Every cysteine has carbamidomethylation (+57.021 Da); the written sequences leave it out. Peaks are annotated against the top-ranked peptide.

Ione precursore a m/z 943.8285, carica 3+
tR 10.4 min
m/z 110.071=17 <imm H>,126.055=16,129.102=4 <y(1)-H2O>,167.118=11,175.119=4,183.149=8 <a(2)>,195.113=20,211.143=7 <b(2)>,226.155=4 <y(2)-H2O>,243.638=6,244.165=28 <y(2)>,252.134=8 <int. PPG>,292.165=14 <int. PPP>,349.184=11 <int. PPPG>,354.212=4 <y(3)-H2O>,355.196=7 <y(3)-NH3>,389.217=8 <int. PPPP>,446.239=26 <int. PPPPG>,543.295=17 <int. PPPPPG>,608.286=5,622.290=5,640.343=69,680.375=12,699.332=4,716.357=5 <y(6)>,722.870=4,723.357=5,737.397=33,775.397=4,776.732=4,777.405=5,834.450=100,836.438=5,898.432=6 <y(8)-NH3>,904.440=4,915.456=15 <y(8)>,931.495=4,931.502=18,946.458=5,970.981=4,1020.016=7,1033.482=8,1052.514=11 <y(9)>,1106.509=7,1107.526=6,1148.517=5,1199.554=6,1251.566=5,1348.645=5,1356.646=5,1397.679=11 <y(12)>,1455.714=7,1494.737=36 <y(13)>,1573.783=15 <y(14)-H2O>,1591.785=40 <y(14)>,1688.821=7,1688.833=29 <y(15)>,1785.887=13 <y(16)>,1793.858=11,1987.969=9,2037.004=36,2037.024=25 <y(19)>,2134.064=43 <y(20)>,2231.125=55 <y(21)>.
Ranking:
1. PIPPPPPPPPGPPPPPTFHQANTEQPK (0.99)
Modified residues: none; Elemental formula: C134H197N33O35; Mass error: -0.5 ppm; Share of listed intensity explained: 50%; Bonds covered: 13 of 26; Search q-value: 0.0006; Precursor neutral mass: 2828.464 Da; Stretches of unproven order: P1-I2, P9-G11, P16-F18, Q20-A21, N22-Q25, P26-K27

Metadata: enzyme=trypsin. Data were collected on Orbitrap Fusion Lumos.